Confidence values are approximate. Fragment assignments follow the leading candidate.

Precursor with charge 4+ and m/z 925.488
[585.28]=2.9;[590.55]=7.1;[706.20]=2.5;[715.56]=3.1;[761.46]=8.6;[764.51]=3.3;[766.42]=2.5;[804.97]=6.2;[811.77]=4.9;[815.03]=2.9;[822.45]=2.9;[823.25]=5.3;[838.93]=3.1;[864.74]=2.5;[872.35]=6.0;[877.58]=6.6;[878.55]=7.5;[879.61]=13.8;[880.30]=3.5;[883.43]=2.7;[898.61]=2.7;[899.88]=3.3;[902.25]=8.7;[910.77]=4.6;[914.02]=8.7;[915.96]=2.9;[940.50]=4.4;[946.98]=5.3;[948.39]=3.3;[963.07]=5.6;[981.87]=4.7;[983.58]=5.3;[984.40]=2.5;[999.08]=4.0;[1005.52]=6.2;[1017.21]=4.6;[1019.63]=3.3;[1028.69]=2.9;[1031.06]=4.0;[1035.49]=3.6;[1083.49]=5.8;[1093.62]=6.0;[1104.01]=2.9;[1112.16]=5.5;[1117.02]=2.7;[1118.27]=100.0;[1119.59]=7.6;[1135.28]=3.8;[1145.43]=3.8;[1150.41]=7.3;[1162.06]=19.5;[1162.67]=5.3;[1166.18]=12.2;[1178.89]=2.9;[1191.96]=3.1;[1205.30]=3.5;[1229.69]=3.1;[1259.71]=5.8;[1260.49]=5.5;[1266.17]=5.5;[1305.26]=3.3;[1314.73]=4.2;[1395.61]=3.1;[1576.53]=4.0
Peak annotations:
  804.97 y8
  902.25 y9 +P
  999.08 y10 +P
  1118.27 y33+++
  1166.18 b10
  1576.53 b31++
Candidate sequences: {"EDTKWPPALQPPVGLGPPVPDPNLLAPPSGNPAGFR": 0.90}
Modifications: none; Chemical formula: C171H260N44O48; Theoretical neutral mass: 3697.9257 Da; Intensity explained: 33%; Cleavages seen: 6 of 35; Measured neutral mass: 3697.923 Da; Order taken from the database: E1-T3, K4-Q10, P11-A26, S29-N31, P32-R36

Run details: Digestion enzyme: trypsin. Expect fragment mass errors of up to 0.5 m/z.